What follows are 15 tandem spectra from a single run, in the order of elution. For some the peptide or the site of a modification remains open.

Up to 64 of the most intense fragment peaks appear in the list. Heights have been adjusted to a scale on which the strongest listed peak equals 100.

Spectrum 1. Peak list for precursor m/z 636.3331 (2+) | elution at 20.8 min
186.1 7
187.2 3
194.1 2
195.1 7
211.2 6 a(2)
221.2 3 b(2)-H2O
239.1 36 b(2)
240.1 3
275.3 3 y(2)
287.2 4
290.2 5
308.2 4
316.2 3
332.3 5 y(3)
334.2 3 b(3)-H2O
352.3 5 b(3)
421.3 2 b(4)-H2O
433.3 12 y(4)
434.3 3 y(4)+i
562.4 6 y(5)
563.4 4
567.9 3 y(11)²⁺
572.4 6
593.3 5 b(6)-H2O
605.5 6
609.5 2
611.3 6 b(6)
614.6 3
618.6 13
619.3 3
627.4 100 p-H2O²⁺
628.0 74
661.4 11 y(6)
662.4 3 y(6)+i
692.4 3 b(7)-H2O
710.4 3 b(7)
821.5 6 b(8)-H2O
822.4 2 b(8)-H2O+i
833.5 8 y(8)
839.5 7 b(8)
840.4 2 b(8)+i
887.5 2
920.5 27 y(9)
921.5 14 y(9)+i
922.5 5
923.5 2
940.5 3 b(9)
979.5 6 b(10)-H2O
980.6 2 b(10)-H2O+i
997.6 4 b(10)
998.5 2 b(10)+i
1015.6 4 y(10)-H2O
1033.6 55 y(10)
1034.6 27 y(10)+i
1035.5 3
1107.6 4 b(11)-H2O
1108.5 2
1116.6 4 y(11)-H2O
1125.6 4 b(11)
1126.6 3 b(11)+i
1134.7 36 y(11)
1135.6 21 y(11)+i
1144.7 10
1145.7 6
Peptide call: HTISGDVETGKK, probability 0.99
Formula: C53H90N16O20 | Explained intensity: 72%

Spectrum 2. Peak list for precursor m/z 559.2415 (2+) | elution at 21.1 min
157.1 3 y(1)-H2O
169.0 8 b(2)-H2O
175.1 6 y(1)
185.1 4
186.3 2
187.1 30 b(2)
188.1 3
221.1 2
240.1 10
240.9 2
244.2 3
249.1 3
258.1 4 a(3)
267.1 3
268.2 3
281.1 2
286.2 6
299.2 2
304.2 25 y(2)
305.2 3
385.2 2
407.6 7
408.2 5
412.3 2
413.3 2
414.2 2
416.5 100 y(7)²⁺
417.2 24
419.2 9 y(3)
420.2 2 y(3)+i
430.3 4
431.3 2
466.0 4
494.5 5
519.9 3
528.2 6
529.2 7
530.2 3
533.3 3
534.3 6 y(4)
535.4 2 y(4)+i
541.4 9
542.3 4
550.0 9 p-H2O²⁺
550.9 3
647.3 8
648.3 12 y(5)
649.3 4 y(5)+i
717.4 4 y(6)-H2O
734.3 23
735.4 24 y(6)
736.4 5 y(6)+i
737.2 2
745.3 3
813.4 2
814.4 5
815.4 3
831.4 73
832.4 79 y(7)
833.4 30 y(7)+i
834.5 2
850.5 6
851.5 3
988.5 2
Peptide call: EGVPSNN[+0.9840]DER, probability 0.55 or EGVPSN[+0.9840]NDER, probability 0.40

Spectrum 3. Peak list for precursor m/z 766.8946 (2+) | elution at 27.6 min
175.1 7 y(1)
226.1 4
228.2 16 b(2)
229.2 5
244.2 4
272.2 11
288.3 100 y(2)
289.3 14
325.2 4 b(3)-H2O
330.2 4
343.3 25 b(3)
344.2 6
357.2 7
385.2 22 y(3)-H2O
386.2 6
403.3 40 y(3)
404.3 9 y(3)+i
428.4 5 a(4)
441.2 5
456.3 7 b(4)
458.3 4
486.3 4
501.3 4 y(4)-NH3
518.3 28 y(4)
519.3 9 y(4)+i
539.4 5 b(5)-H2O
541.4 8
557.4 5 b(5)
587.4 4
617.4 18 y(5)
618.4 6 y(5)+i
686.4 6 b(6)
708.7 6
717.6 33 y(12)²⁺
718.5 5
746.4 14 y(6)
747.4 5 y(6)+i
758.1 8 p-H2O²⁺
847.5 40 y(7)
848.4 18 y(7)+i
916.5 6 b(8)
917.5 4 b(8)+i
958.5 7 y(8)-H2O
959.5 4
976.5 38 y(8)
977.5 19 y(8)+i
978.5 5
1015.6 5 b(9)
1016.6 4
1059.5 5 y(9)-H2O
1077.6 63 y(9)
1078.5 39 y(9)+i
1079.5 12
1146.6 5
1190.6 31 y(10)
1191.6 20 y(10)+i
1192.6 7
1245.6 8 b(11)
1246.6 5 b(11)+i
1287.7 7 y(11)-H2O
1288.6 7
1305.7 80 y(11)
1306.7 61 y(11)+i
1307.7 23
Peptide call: VKDLTETEVN[+0.9840]DLR, probability 0.99
Formula: C64H109N17O26 | Explained intensity: 83%

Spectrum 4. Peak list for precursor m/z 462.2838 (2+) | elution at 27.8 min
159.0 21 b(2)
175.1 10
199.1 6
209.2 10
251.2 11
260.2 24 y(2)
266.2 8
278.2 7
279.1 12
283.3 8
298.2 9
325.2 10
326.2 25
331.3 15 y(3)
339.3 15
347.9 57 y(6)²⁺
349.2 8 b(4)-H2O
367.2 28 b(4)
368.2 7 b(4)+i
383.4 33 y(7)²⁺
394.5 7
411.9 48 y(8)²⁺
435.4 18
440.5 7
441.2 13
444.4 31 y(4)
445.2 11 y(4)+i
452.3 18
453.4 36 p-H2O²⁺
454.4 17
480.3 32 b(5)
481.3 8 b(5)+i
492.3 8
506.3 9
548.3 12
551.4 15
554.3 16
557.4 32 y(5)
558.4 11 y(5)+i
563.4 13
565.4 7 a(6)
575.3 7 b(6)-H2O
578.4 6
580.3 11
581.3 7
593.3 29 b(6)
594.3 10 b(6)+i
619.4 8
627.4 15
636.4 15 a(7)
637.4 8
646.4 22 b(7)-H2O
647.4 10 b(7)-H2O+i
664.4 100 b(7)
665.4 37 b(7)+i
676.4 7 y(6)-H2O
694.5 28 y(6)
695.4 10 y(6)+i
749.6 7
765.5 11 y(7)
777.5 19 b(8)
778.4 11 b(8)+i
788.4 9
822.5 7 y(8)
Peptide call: TGAHILAIK, probability 0.90
Formula: C42H74N12O11 | Explained intensity: 67%

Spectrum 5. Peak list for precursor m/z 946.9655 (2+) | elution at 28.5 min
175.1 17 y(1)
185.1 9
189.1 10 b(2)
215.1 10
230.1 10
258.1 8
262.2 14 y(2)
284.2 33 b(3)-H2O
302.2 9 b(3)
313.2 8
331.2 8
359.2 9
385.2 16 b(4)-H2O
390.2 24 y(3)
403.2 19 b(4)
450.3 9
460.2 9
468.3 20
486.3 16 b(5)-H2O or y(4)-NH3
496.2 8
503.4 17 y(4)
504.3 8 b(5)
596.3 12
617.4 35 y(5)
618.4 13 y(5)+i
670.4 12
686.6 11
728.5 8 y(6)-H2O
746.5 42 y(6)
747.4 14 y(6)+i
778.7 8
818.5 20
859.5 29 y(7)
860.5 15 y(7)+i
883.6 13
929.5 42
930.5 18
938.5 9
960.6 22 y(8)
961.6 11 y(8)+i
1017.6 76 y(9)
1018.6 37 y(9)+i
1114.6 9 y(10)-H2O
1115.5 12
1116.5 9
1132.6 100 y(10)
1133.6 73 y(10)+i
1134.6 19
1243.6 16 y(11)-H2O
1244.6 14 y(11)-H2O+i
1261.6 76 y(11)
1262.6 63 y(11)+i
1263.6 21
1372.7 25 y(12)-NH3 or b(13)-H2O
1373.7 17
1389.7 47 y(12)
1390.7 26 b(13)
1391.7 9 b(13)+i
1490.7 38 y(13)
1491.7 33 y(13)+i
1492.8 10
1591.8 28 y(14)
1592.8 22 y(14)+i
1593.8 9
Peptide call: TSITTQEN[+0.9840]GTIENIQSR, probability 0.90
Formula: C76H129N23O33 | Explained intensity: 75%

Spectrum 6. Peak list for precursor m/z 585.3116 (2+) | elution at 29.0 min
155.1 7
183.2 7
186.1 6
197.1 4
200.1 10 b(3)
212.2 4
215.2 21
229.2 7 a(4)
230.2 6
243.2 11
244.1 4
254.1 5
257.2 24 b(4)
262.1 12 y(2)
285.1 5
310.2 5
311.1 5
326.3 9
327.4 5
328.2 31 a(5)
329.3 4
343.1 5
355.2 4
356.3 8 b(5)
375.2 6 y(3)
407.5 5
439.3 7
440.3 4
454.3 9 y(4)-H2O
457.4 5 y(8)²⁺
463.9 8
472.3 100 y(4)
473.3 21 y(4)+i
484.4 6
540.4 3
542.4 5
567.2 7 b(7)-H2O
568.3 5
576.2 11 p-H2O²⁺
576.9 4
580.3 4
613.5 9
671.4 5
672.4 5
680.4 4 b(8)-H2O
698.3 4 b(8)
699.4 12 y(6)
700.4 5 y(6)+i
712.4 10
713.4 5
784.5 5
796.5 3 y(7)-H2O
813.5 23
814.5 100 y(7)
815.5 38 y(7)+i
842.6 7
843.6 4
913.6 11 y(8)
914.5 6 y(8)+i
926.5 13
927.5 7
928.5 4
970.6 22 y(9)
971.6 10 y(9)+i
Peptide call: AGAGVN[+0.9840]NIPLDK, probability 0.70 or AGAGVNN[+0.9840]IPLDK, probability 0.25

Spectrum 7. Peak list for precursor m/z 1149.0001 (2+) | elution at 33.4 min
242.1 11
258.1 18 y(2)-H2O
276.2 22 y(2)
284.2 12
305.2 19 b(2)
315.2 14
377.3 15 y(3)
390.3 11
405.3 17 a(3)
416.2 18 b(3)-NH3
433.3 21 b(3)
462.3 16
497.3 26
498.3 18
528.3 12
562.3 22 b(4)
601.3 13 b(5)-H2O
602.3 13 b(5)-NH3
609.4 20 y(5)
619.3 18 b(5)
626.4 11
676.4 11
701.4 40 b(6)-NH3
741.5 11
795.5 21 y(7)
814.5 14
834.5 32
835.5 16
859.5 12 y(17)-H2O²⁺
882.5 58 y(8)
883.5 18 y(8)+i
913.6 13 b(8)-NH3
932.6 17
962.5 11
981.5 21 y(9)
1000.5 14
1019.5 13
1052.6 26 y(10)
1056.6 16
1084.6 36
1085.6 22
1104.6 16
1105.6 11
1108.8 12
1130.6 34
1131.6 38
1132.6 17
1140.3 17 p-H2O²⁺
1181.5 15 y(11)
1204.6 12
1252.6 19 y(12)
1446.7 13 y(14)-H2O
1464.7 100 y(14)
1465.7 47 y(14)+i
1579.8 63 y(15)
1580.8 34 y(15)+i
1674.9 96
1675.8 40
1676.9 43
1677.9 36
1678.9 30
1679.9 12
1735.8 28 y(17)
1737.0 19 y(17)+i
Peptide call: [+43.0058]-NFQEGVDPDAEAVSGETMTEK, probability 0.60

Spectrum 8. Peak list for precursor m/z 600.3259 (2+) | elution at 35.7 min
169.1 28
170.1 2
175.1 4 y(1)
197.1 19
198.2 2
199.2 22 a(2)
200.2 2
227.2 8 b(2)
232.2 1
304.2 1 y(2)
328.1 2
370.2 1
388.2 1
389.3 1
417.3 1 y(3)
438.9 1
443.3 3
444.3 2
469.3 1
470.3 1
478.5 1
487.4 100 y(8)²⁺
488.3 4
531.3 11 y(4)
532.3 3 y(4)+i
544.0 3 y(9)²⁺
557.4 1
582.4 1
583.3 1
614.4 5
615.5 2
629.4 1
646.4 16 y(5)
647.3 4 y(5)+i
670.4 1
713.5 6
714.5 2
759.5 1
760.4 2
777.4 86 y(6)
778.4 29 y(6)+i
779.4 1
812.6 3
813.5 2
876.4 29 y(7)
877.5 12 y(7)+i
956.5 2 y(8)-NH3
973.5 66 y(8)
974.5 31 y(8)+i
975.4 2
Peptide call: LLPVMDNLER, probability 0.99
Formula: C52H90N14O16S | Explained intensity: 80%

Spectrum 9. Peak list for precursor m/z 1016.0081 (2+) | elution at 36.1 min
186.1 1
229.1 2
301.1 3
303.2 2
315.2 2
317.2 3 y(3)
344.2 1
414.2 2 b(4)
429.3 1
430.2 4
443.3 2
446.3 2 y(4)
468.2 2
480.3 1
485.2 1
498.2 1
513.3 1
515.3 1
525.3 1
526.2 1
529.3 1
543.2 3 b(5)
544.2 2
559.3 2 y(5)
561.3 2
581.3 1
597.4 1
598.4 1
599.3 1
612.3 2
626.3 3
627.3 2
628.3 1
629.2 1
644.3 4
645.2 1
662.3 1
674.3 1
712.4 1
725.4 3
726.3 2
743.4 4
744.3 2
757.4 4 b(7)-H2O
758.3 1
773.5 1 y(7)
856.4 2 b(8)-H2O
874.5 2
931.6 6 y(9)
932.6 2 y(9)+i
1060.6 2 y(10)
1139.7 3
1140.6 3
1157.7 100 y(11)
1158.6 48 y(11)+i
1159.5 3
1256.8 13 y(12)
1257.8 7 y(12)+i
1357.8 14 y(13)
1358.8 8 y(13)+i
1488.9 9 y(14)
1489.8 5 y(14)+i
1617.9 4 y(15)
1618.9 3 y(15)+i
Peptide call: IN[+0.9840]GQEMTVPEGTTILEAAR, probability 0.95
Formula: C85H143N23O32S | Explained intensity: 75%

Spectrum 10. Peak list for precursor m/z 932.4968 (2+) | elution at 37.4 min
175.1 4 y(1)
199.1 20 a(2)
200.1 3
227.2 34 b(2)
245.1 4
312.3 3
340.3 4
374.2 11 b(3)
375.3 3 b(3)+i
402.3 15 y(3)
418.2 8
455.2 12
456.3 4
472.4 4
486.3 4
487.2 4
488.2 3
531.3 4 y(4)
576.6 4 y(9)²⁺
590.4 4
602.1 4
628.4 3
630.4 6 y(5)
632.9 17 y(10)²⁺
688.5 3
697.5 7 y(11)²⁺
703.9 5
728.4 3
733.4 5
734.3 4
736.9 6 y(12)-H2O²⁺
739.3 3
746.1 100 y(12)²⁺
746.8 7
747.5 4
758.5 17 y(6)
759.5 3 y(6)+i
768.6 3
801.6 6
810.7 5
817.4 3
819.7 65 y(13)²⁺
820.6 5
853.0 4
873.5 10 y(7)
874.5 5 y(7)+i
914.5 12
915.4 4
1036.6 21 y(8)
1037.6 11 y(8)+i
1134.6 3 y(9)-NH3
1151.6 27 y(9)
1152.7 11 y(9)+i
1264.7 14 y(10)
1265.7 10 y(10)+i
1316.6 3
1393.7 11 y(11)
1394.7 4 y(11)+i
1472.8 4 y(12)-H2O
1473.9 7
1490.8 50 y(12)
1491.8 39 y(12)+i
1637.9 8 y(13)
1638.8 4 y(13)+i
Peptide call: LIFPEIDYDKVEQVR, probability 0.99
Formula: C86H134N20O26 | Explained intensity: 79%

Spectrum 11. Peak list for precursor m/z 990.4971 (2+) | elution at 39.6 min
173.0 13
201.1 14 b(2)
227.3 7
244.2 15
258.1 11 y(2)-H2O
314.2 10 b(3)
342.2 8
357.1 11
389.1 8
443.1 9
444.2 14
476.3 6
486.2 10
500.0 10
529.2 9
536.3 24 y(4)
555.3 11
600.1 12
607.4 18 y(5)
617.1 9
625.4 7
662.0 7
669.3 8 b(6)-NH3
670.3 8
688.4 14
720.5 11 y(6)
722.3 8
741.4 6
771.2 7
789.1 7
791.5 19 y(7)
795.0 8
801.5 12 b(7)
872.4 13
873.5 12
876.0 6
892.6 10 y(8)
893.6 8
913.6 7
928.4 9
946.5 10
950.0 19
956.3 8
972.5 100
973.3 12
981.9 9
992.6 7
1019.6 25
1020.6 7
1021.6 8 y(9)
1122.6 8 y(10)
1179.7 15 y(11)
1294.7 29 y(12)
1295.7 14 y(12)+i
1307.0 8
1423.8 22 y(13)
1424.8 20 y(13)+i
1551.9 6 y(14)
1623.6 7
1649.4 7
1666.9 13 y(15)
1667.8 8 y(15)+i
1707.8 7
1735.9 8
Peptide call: SLIDQEN[+0.9840]GTETALAFIEK, probability 0.98
Formula: C86H138N20O33 | Explained intensity: 35%

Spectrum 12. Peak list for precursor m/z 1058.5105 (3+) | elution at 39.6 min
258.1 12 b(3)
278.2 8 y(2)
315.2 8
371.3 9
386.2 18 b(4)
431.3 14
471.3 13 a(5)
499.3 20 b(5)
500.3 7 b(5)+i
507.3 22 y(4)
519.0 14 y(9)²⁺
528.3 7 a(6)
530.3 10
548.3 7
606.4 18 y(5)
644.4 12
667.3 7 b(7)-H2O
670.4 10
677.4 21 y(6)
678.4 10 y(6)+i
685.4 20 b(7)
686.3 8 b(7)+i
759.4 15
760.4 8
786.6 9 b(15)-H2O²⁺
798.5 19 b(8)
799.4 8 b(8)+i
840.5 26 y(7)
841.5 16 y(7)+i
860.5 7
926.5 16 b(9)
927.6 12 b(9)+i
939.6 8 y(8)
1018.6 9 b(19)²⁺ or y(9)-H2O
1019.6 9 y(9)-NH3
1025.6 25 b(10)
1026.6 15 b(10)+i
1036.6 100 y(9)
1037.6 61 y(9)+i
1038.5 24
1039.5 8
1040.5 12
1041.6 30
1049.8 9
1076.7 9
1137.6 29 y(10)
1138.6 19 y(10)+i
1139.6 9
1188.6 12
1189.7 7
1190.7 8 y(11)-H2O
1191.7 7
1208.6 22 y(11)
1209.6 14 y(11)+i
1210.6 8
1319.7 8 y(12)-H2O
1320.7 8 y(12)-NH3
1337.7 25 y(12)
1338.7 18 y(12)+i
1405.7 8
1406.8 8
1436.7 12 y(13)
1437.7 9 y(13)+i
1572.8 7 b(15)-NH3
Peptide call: AGEQIGELQVYNGETFVEATPVYAVNDMK via the M+1 peak, probability 0.98
Formula: C140H214N34O48S | Explained intensity: 74%

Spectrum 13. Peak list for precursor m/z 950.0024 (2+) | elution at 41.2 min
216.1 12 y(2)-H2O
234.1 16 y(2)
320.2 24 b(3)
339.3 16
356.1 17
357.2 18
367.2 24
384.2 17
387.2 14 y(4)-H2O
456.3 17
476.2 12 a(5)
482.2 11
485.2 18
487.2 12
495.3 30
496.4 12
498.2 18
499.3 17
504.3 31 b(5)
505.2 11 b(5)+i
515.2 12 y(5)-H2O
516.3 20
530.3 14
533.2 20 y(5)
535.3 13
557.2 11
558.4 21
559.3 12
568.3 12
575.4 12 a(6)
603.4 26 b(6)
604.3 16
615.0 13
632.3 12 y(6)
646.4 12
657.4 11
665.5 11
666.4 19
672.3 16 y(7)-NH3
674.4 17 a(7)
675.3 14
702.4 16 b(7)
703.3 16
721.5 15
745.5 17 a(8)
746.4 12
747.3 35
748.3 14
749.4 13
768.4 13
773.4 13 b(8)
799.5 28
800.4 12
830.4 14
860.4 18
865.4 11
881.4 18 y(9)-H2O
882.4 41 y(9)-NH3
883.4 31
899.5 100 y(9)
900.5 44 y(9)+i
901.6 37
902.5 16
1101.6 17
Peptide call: FGDLAVVAAGVPLGVQGNTN, probability 0.99
Formula: C84H135N23O27 | Explained intensity: 40%

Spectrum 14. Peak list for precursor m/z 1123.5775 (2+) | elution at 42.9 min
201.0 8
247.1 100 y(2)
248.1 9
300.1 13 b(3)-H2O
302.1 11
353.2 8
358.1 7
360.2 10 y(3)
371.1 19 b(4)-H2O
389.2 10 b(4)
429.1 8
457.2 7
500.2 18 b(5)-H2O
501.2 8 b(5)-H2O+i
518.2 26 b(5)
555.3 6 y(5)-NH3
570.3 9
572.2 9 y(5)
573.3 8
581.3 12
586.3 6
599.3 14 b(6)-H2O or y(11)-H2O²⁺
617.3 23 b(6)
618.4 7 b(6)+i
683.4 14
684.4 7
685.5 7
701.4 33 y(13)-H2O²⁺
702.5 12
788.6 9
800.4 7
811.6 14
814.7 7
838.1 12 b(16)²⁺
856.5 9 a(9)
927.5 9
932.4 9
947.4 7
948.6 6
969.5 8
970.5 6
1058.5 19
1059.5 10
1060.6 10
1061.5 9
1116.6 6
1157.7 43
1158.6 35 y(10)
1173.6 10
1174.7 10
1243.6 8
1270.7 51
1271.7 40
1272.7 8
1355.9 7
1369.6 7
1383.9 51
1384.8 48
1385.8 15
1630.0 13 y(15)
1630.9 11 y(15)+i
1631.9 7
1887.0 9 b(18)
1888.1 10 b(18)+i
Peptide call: ESTAEVPLGFGTKPEMVIIPM, probability 0.90
Formula: C101H164N22O31S2 | Explained intensity: 41%

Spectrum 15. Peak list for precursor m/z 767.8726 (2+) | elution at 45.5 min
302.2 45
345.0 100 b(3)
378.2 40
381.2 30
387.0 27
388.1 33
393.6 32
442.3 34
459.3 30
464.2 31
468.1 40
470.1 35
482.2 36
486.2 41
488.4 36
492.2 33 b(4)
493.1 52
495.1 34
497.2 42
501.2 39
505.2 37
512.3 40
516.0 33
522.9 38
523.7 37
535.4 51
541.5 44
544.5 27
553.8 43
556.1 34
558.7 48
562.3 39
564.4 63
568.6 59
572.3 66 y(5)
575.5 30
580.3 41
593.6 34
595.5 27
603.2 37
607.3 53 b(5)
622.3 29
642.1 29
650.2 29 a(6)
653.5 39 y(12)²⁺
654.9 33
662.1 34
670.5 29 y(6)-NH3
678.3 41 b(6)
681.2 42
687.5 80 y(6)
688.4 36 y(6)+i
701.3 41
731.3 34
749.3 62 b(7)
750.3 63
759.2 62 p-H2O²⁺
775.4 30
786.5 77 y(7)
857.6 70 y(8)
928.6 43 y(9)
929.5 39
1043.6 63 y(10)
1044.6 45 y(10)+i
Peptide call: [+43.0058]-ADDFDAAVDALLQK, probability 0.70

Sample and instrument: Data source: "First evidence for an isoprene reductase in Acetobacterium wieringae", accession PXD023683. Pooled cell aggregates bead-beaten, 30 kDa filter washed, FASP with DTT/iodoacetamide and trypsin; nanoLC C18 30 min gradient, Orbitrap Fusion Lumos positive ESI data-dependent acquisition, label-free. Experimental condition: organism: enrichment culture (Acetobacterium wieringae and Comamonas sp.); material: cells; medium: H2/bicarbonate minimal medium; treatment: no isoprene; time: 10 days. Proteins were proteolysed with trypsin. Instrument and fragmentation method: Orbitrap Fusion Lumos, HCD. Fragments were measured at unit resolution, so match them within 0.5 m/z.